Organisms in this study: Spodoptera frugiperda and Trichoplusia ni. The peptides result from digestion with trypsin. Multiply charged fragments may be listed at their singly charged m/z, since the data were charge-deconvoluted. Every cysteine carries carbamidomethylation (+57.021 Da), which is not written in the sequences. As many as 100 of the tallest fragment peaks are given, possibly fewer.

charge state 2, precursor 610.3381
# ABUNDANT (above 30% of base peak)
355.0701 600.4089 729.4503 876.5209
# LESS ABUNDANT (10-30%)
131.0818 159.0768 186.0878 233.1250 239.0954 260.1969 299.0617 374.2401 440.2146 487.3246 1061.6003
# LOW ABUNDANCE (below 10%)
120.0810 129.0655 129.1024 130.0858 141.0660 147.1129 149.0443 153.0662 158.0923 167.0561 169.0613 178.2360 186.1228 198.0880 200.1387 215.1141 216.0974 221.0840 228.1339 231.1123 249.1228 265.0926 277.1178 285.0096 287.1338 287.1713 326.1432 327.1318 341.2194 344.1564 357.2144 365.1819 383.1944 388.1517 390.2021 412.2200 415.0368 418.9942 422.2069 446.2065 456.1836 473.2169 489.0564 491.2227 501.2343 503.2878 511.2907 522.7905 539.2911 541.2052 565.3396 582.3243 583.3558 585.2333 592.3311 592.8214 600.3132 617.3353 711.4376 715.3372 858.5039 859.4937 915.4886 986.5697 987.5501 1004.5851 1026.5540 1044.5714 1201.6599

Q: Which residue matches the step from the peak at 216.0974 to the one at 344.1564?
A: Gap: 128.0590 | Match: glutamine (Q) | Residue mass: 128.0586

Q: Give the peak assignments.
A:
y1: 147.1129
y2: 260.1969
y3: 374.2401
y4: 487.3246
y5: 600.4089
y6: 729.4503
y7: 876.5209
y8: 1004.5851
y9: 1061.6003
b2: 159.0768
b3: 216.0974
b4: 344.1564
b5: 491.2227
y1-H2O: 129.1024
y1-NH3: 130.0858
y3-NH3: 357.2144
y6-H2O: 711.4376
y7-H2O: 858.5039
y7-NH3: 859.4937
y8-H2O: 986.5697
y8-NH3: 987.5501
y9-NH3: 1044.5714
y9-NH3++: 522.7905
b2-H2O: 141.0660
b3-H2O: 198.0880
b4-H2O: 326.1432
b4-NH3: 327.1318
b5-H2O: 473.2169
b7-H2O: 715.3372
a2: 131.0818
internal GQ-CO: 158.0923
internal GQ: 186.0878
internal LN-CO: 200.1387
internal LN: 228.1339
internal FE-CO: 249.1228
internal FE: 277.1178
internal TGQ: 287.1338
internal LLN: 341.2194
internal FEL: 390.2021
internal FELL: 503.2878
immonium F: 120.0810

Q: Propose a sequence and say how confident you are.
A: GTGQFELLNLK 0.99

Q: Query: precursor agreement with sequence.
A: The computed m/z is 610.3377; the error is therefore +0.7 ppm.